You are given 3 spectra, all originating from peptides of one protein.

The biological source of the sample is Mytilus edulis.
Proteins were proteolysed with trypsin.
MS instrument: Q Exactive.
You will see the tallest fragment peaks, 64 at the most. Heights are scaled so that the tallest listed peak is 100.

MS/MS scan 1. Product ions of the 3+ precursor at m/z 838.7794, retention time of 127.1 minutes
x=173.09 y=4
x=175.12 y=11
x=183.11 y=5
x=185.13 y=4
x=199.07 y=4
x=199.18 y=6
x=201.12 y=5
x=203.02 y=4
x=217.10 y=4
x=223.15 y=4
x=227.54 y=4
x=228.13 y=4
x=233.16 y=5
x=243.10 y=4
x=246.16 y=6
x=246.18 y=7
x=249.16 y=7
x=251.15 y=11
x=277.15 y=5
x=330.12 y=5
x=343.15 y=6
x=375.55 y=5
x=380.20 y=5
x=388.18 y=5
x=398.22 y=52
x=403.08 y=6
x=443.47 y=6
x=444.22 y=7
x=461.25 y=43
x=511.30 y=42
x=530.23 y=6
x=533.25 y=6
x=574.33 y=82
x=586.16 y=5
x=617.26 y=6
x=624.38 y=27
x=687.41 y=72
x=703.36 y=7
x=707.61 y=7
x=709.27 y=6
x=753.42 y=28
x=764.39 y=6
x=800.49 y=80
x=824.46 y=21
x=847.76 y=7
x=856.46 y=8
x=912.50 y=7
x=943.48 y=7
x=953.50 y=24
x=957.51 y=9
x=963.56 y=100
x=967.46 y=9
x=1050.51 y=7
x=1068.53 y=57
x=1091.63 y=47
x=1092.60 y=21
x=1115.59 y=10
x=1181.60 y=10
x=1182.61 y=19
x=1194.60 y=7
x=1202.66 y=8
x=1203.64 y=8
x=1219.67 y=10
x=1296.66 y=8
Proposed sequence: FIHLLEAEDLNQQYLILNTAR
Est. probability: 0.99
Peak identities:
x=173.09 y=4 <internal-TA>
x=175.12 y=11 <y1>
x=183.11 y=5 <unassigned>
x=185.13 y=4 <unassigned>
x=199.07 y=4 <unassigned>
x=199.18 y=6 <unassigned>
x=201.12 y=5 <unassigned>
x=203.02 y=4 <unassigned>
x=217.10 y=4 <unassigned>
x=223.15 y=4 <internal-IH-CO>
x=227.54 y=4 <unassigned>
x=228.13 y=4 <internal-LN>
x=233.16 y=5 <a2>
x=243.10 y=4 <unassigned>
x=246.16 y=6 <y2>
x=246.18 y=7 <unassigned>
x=249.16 y=7 <internal-YL-CO>
x=251.15 y=11 <internal-IH>
x=277.15 y=5 <internal-YL>
x=330.12 y=5 <unassigned>
x=343.15 y=6 <unassigned>
x=375.55 y=5 <unassigned>
x=380.20 y=5 <b3-H2O>
x=388.18 y=5 <unassigned>
x=398.22 y=52 <b3>
x=403.08 y=6 <unassigned>
x=443.47 y=6 <unassigned>
x=444.22 y=7 <y4-NH3>
x=461.25 y=43 <y4>
x=511.30 y=42 <b4>
x=530.23 y=6 <unassigned>
x=533.25 y=6 <unassigned>
x=574.33 y=82 <y5>
x=586.16 y=5 <unassigned>
x=617.26 y=6 <unassigned>
x=624.38 y=27 <b5>
x=687.41 y=72 <y6>
x=703.36 y=7 <b12-H2O++>
x=707.61 y=7 <unassigned>
x=709.27 y=6 <unassigned>
x=753.42 y=28 <b6>
x=764.39 y=6 <unassigned>
x=800.49 y=80 <y7>
x=824.46 y=21 <b7>
x=847.76 y=7 <unassigned>
x=856.46 y=8 <unassigned>
x=912.50 y=7 <unassigned>
x=943.48 y=7 <unassigned>
x=953.50 y=24 <b8>
x=957.51 y=9 <unassigned>
x=963.56 y=100 <y8>
x=967.46 y=9 <unassigned>
x=1050.51 y=7 <b9-H2O>
x=1068.53 y=57 <b9>
x=1091.63 y=47 <y9>
x=1092.60 y=21 <unassigned>
x=1115.59 y=10 <unassigned>
x=1181.60 y=10 <b10>
x=1182.61 y=19 <unassigned>
x=1194.60 y=7 <unassigned>
x=1202.66 y=8 <y10-NH3>
x=1203.64 y=8 <unassigned>
x=1219.67 y=10 <y10>
x=1296.66 y=8 <unassigned>

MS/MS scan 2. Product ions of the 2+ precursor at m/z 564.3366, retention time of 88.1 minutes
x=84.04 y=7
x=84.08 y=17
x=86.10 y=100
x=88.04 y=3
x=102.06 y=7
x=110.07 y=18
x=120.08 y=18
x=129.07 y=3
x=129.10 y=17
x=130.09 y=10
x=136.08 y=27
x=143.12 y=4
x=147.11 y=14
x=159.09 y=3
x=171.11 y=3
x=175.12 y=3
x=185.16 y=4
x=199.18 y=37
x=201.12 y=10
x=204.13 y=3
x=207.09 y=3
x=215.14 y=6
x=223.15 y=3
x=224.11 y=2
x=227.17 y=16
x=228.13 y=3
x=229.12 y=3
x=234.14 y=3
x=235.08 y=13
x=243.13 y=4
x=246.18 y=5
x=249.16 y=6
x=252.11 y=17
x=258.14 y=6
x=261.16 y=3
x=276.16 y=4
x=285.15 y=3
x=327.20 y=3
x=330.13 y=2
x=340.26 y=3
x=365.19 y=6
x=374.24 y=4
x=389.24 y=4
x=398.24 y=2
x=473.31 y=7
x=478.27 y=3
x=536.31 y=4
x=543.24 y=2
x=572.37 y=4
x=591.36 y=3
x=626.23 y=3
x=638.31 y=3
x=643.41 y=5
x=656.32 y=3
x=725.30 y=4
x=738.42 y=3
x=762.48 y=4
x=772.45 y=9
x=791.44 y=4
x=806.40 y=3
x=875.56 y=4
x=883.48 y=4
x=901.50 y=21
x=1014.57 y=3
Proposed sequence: LLEEAVNIVK
Est. probability: 0.99
Peak identities:
x=84.04 y=7 <immonium E-H2O>
x=84.08 y=17 <immonium K-NH3>
x=86.10 y=100 <immonium L/I>
x=88.04 y=3 <unassigned>
x=102.06 y=7 <immonium E>
x=110.07 y=18 <unassigned>
x=120.08 y=18 <unassigned>
x=129.07 y=3 <unassigned>
x=129.10 y=17 <y1-H2O>
x=130.09 y=10 <y1-NH3>
x=136.08 y=27 <unassigned>
x=143.12 y=4 <internal-AV-CO>
x=147.11 y=14 <y1>
x=159.09 y=3 <unassigned>
x=171.11 y=3 <internal-AV>
x=175.12 y=3 <unassigned>
x=185.16 y=4 <unassigned>
x=199.18 y=37 <a2>
x=201.12 y=10 <unassigned>
x=204.13 y=3 <unassigned>
x=207.09 y=3 <unassigned>
x=215.14 y=6 <internal-LE-CO>
x=223.15 y=3 <unassigned>
x=224.11 y=2 <unassigned>
x=227.17 y=16 <b2>
x=228.13 y=3 <internal-NI>
x=229.12 y=3 <unassigned>
x=234.14 y=3 <unassigned>
x=235.08 y=13 <unassigned>
x=243.13 y=4 <internal-LE>
x=246.18 y=5 <y2>
x=249.16 y=6 <unassigned>
x=252.11 y=17 <unassigned>
x=258.14 y=6 <unassigned>
x=261.16 y=3 <unassigned>
x=276.16 y=4 <unassigned>
x=285.15 y=3 <internal-AVN>
x=327.20 y=3 <internal-VNI>
x=330.13 y=2 <internal-EEA>
x=340.26 y=3 <unassigned>
x=365.19 y=6 <unassigned>
x=374.24 y=4 <unassigned>
x=389.24 y=4 <unassigned>
x=398.24 y=2 <internal-AVNI>
x=473.31 y=7 <y4>
x=478.27 y=3 <unassigned>
x=536.31 y=4 <unassigned>
x=543.24 y=2 <unassigned>
x=572.37 y=4 <y5>
x=591.36 y=3 <unassigned>
x=626.23 y=3 <unassigned>
x=638.31 y=3 <unassigned>
x=643.41 y=5 <y6>
x=656.32 y=3 <unassigned>
x=725.30 y=4 <unassigned>
x=738.42 y=3 <unassigned>
x=762.48 y=4 <unassigned>
x=772.45 y=9 <y7>
x=791.44 y=4 <unassigned>
x=806.40 y=3 <unassigned>
x=875.56 y=4 <unassigned>
x=883.48 y=4 <y8-H2O>
x=901.50 y=21 <y8>
x=1014.57 y=3 <y9>

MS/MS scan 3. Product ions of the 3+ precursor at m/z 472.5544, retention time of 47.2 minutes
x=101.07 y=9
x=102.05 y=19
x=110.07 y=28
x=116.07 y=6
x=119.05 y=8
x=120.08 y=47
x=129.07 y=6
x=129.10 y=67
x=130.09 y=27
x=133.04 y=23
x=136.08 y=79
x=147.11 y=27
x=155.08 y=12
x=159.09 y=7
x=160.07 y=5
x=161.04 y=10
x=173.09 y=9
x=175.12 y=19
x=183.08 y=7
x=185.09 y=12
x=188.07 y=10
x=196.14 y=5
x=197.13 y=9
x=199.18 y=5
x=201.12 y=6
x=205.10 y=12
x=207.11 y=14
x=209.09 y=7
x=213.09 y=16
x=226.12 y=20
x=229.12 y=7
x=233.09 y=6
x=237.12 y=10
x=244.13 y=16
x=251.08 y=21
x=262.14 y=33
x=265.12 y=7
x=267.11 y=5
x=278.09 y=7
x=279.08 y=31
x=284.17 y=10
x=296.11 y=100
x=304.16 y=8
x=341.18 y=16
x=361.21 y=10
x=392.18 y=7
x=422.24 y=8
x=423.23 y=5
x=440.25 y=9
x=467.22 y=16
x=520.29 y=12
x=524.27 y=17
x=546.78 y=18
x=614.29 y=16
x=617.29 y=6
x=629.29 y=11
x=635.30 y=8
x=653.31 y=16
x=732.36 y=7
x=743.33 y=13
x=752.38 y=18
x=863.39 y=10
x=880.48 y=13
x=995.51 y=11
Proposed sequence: C[Carbamidomethyl]YPDKVEYVDK
Est. probability: 0.99
Peak identities:
x=101.07 y=9 <unassigned>
x=102.05 y=19 <immonium E>
x=110.07 y=28 <unassigned>
x=116.07 y=6 <unassigned>
x=119.05 y=8 <unassigned>
x=120.08 y=47 <unassigned>
x=129.07 y=6 <unassigned>
x=129.10 y=67 <y1-H2O>
x=130.09 y=27 <y1-NH3>
x=133.04 y=23 <a1>
x=136.08 y=79 <immonium Y>
x=147.11 y=27 <y1>
x=155.08 y=12 <unassigned>
x=159.09 y=7 <unassigned>
x=160.07 y=5 <unassigned>
x=161.04 y=10 <unassigned>
x=173.09 y=9 <unassigned>
x=175.12 y=19 <unassigned>
x=183.08 y=7 <unassigned>
x=185.09 y=12 <internal-PD-CO>
x=188.07 y=10 <unassigned>
x=196.14 y=5 <unassigned>
x=197.13 y=9 <unassigned>
x=199.18 y=5 <unassigned>
x=201.12 y=6 <internal-VE-CO>
x=205.10 y=12 <unassigned>
x=207.11 y=14 <unassigned>
x=209.09 y=7 <unassigned>
x=213.09 y=16 <internal-PD>
x=226.12 y=20 <unassigned>
x=229.12 y=7 <internal-VE>
x=233.09 y=6 <unassigned>
x=237.12 y=10 <unassigned>
x=244.13 y=16 <y2-H2O>
x=251.08 y=21 <unassigned>
x=262.14 y=33 <y2>
x=265.12 y=7 <unassigned>
x=267.11 y=5 <unassigned>
x=278.09 y=7 <unassigned>
x=279.08 y=31 <unassigned>
x=284.17 y=10 <unassigned>
x=296.11 y=100 <a2>
x=304.16 y=8 <unassigned>
x=341.18 y=16 <internal-PDK>
x=361.21 y=10 <y3>
x=392.18 y=7 <internal-VEY>
x=422.24 y=8 <unassigned>
x=423.23 y=5 <unassigned>
x=440.25 y=9 <internal-PDKV>
x=467.22 y=16 <unassigned>
x=520.29 y=12 <unassigned>
x=524.27 y=17 <y4>
x=546.78 y=18 <y9++>
x=614.29 y=16 <unassigned>
x=617.29 y=6 <unassigned>
x=629.29 y=11 <unassigned>
x=635.30 y=8 <y5-H2O>
x=653.31 y=16 <y5>
x=732.36 y=7 <internal-PDKVEY>
x=743.33 y=13 <unassigned>
x=752.38 y=18 <y6>
x=863.39 y=10 <unassigned>
x=880.48 y=13 <y7>
x=995.51 y=11 <y8>

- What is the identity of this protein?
  Vacuolar protein sorting-associated protein 35 (MEDL_10912, A0A8S3QNE7).

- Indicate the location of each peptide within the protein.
  LLEEAVNIVK (17-26), CYPDKVEYVDK (365-375), FIHLLEAEDLNQQYLILNTAR (498-518).

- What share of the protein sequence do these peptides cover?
  In residues: 42 of 799, or 5%.